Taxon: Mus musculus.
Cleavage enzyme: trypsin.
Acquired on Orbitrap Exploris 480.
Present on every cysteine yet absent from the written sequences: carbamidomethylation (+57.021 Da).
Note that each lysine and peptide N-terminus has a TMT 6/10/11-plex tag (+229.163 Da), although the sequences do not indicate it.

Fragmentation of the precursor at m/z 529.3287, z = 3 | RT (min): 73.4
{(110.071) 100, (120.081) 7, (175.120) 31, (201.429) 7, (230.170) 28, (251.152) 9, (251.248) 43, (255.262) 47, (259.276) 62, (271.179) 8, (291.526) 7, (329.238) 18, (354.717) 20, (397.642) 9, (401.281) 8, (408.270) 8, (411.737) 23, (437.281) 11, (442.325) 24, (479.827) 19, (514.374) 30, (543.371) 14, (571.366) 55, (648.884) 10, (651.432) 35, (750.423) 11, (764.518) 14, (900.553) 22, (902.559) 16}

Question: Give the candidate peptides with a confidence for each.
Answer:
1. VLEHNLHLLIR (very high)

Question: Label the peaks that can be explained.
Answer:
110.071  H immonium
175.120  y1
230.170  intact tag
251.152  internal LH
271.179  y2-NH3
329.238  b1
354.717  b4++
401.281  y3
411.737  b5++
442.325  b2
514.374  y4
543.371  a3
571.366  b3
651.432  y5
764.518  y6

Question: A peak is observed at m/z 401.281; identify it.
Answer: The signal at m/z 401.281 corresponds to y3, namely the last 3 residues (LIR), charge 1+.

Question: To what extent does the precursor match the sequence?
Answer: The calculated m/z comes out at 529.3295, for an error of -1.5 ppm.

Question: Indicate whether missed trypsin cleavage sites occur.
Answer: No.

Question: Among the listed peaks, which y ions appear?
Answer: y1, y3, y4, y5 and y6.